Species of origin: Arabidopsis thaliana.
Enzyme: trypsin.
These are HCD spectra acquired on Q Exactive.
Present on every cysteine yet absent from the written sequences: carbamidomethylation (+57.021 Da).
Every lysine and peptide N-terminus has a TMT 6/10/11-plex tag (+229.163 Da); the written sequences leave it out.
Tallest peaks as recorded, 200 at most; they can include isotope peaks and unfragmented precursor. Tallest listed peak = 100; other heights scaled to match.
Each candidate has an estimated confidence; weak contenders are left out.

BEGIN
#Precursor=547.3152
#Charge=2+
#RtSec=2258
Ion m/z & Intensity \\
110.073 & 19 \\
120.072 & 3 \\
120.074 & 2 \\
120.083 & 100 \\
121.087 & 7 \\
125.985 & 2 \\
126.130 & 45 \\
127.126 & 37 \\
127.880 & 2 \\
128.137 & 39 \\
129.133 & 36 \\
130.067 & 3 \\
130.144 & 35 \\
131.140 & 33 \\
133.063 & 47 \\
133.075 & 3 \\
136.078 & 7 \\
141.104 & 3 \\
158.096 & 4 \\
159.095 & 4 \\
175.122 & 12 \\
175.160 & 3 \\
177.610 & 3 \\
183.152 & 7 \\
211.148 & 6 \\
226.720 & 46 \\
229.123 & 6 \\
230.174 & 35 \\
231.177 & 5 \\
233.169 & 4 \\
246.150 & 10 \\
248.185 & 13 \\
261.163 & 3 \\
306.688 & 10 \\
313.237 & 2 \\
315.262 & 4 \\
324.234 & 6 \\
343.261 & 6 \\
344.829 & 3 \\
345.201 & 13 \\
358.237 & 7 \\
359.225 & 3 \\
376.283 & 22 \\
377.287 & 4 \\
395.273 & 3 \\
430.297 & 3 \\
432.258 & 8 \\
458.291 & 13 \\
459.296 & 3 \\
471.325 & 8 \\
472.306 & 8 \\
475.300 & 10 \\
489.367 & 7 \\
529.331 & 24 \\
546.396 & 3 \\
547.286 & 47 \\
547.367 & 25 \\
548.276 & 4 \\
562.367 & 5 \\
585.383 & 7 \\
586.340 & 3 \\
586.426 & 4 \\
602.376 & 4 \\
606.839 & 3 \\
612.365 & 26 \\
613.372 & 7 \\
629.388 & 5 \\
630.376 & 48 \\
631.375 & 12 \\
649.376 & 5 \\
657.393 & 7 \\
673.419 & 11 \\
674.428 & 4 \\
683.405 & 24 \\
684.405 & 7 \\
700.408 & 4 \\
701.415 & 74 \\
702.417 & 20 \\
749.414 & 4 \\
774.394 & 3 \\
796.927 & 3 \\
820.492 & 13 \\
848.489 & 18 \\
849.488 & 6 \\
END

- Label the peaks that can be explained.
  imm F (120.083); imm F 13C (121.087); reporter (126.130); reporter (127.126); reporter (128.137); reporter (129.133); reporter (130.144); reporter (131.140); y1 (133.063); y2-NH3 (229.123); intact tag (230.174); intact tag 13C (231.177); internal-FL-CO (233.169); y2 (246.150); internal-FL (261.163); b1 (345.201); a2 (430.297); b2 (458.291); b2 13C (459.296); b3 (529.331); a4 (602.376); b4-H2O (612.365); b4-H2O 13C (613.372); b4 (630.376); b4 13C (631.375); a5 (673.419); a5 13C (674.428); b5-H2O (683.405); b5-H2O 13C (684.405); b5 (701.415); b5 13C (702.417); a6 (820.492); b6 (848.489); b6 13C (849.488)

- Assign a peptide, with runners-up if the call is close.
  DLATAFLN - very high, 99%

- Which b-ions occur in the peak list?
  b1, b2, b3, b4, b5 and b6.

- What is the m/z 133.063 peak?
  The annotation at m/z 133.063 is y1, which stands for the last residue (N), charge 1+.

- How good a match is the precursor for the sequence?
  Calculated m/z 547.3082 implies an error of +12.8 ppm.

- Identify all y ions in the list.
  y1 and y2.